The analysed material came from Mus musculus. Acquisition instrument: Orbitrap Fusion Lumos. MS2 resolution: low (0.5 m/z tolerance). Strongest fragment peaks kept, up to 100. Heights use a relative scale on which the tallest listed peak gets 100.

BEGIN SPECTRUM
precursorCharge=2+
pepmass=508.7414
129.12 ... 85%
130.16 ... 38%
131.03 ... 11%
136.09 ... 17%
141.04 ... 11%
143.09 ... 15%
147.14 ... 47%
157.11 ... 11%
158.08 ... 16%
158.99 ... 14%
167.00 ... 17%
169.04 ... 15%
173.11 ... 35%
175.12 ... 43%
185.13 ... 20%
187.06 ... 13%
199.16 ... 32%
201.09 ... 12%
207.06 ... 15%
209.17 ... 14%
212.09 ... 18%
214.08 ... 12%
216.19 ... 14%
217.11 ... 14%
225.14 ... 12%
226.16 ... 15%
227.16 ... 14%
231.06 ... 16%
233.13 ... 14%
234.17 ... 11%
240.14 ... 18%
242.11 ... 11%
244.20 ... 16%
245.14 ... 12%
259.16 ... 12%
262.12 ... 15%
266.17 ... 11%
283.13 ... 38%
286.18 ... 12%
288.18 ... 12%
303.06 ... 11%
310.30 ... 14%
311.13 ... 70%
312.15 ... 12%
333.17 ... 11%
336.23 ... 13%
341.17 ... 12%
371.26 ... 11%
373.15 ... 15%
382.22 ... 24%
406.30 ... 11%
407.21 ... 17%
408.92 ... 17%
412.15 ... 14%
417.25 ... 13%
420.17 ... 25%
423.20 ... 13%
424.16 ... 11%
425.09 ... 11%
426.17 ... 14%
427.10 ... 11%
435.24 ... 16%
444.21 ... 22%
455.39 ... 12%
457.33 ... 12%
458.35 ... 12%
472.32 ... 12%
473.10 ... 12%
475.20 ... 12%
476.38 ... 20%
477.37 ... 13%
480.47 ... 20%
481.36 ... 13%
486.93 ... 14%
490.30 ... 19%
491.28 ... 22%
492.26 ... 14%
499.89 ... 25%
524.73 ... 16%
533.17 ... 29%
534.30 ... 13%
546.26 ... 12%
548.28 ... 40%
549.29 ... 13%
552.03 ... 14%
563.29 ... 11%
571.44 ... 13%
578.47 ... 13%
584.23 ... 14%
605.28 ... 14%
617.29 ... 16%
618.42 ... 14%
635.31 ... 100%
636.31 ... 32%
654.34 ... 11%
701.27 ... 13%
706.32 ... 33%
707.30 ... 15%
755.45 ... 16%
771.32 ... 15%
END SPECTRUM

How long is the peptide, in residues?
12 amino acid residues.

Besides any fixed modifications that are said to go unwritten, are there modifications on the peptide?
Yes, report cyclisation to pyroglutamate on the N-terminus.

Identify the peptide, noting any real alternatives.
#1 (-17.03)-QGAAASGASASR, probability 99%

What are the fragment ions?
* 175.12 = y1+
* 262.12 = y2+
* 333.17 = y3+
* 420.17 = y4+
* 491.28 = y5+
* 548.28 = y6+
* 635.31 = y7+
* 706.32 = y8+
* 169.04 = b2+
* 240.14 = b3+
* 311.13 = b4+
* 382.22 = b5+
* 157.11 = y1-H2O+
* 141.04 = a2+
* 212.09 = a3+
* 283.13 = a4+
* 499.89 = precursor-H2O++
* 549.29 = y6+ isotope
* 636.31 = y7+ isotope
* 707.30 = y8+ isotope

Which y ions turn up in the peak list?
y1, y2, y3, y4, y5, y6, y7 and y8.

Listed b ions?
b2, b3, b4 and b5.